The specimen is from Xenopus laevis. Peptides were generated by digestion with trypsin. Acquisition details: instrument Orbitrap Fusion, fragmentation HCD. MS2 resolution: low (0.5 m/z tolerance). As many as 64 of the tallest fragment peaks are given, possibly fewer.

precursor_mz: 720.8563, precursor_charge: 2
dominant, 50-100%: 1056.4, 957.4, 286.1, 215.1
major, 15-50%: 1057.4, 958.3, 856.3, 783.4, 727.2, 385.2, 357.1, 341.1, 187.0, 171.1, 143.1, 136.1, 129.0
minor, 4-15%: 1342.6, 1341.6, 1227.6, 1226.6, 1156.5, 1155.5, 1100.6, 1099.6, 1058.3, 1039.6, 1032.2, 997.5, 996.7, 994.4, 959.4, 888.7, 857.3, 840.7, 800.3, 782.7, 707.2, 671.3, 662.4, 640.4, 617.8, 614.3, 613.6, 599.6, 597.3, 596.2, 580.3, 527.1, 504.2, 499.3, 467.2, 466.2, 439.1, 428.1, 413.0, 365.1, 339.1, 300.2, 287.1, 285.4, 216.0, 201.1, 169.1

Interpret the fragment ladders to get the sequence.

Precursor m/z 720.8563 at 2+ works out to 1439.698 Da neutral mass.

y ions, from the C-terminus, starting at water plus a proton (19.018):
y 365.1: +346.1 = a gap that this step does not resolve
y 580.3: +215.2 = possibly K/Q + S, or N + T
y 727.2: +146.9 = F
y 856.3: +129.1 = E
y 957.4: +101.1 = T
y 1056.4: +99.0 = V
y 1155.5: +99.1 = V
y 1226.6: +71.1 = A
y 1341.6: +115.0 = D
From the last y ion up to MH+: 99.1 = V

For the b series, read from the N-terminus and start from a proton (1.007):
b2 215.1: +214.1 = possibly D + V, or L/I + T
b3 286.1: +71.0 = A
b4 385.2: +99.1 = V

So far the sequence reads VDAVVTEF[gap 215.2][gap 346.1], with masses in place of the unread parts.

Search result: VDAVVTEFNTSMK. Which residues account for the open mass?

215.2: NT, 215.091 by calculation
346.1: SMK, 346.167 by calculation
Whole peptide: calculated 1439.697 Da, measured 1439.698.

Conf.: 0.99
Fragment annotation:
y(3) +SMK	365.1
y(5) +NT	580.3
y(6) +F	727.2
y(7) +E	856.3
y(8) +T	957.4
y(9) +V	1056.4
y(10) +V	1155.5
y(11) +A	1226.6
y(12) +D	1341.6
y(12) 2+	671.3
b(2) +VD	215.1
b(3) +A	286.1
b(4) +V	385.2
y(1)-H2O	129.0
y(12)-H2O 2+	662.4
a(2)	187.0
a(4)	357.1
y(4) or b(5)-H2O	466.2
y(7) M+1	857.3
y(8) M+1	958.3
y(9) M+1	1057.4
y(10) M+1	1156.5
y(11) M+1	1227.6
y(12) M+1	1342.6